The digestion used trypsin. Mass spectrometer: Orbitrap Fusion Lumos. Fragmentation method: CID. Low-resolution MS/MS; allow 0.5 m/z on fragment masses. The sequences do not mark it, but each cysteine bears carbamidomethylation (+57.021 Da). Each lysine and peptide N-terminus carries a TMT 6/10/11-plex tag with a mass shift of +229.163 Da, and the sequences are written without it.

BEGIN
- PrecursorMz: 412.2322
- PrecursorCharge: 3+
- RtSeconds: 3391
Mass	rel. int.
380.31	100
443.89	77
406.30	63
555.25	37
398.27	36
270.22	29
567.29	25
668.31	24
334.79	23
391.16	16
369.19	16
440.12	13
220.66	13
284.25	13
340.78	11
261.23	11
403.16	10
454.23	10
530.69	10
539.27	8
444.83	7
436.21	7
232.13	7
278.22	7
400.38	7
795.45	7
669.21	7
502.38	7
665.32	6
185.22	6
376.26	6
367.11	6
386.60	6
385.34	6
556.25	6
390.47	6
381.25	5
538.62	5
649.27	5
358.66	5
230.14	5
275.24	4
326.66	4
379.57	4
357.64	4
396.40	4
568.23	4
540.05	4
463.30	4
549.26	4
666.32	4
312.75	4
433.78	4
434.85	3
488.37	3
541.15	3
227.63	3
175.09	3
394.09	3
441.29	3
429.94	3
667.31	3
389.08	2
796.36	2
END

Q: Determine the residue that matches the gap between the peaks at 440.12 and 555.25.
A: gap=115.13; residue=aspartate (D); residue mass=115.03

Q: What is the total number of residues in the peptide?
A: A total of 9 residues.

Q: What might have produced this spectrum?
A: HSILDAHGR - high, 99%

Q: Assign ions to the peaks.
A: 406.30 (prec-H2O³⁺), 555.25 (y5), 398.27 (b5²⁺), 567.29 (b3), 668.31 (y6), 334.79 (y6²⁺), 391.16 (y7²⁺), 369.19 (y3), 440.12 (y4), 220.66 (y4²⁺), 284.25 (b3²⁺), 340.78 (b4²⁺), 261.23 (y7³⁺), 454.23 (b2), 530.69 (b8²⁺), 539.27 (a3), 436.21 (b2-H2O), 232.13 (y2), 278.22 (y5²⁺), 795.45 (b5), 669.21 (y6+i), 367.11 (b1), 556.25 (y5+i), 568.23 (b3+i), 549.26 (b3-H2O), 433.78 (b6²⁺), 175.09 (y1), 441.29 (y4+i), 796.36 (b5+i)